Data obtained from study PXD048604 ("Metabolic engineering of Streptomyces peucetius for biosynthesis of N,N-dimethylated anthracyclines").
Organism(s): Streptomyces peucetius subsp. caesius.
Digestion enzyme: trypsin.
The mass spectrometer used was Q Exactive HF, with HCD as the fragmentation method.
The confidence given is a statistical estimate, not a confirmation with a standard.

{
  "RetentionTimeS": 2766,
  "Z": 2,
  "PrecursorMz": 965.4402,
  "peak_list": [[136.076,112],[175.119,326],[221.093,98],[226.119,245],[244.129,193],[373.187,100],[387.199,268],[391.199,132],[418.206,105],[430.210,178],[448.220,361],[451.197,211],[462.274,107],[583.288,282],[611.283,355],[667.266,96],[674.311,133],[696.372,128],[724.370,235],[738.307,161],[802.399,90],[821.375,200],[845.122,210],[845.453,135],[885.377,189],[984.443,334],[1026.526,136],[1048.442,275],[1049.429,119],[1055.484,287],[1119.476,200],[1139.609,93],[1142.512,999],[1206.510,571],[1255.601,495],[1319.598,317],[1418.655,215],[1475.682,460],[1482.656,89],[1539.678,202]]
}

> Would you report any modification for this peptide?
Yes - oxidation on M14.

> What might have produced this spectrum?
FDKGYISAYFATDM[Oxidation]ER (confident)

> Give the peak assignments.
Y immonium (136.08), y1 (175.12), internal GY (221.09), internal DK (244.13), b3-H2O (373.19), y3-CH4SO (387.20), b3 (391.20), b4-H2O (430.21), b4 (448.22), y3 (451.20), internal KGYI (462.27), a5 (583.29), b5 (611.28), y5 (667.27), b12-NH3²⁺ (674.31), a6 (696.37), b6 (724.37), y6 (738.31), y7-CH4SO (821.38), y7 (885.38), y8-CH4SO (984.44), y8 (1048.44), y9-CH4SO (1055.48), y9 (1119.48), y10-CH4SO (1142.51), y10 (1206.51), y11-CH4SO (1255.60), y11 (1319.60), y12-CH4SO (1418.66), y13-CH4SO (1475.68), y12 (1482.66), y13 (1539.68)

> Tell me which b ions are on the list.
b3, b4, b5 and b6.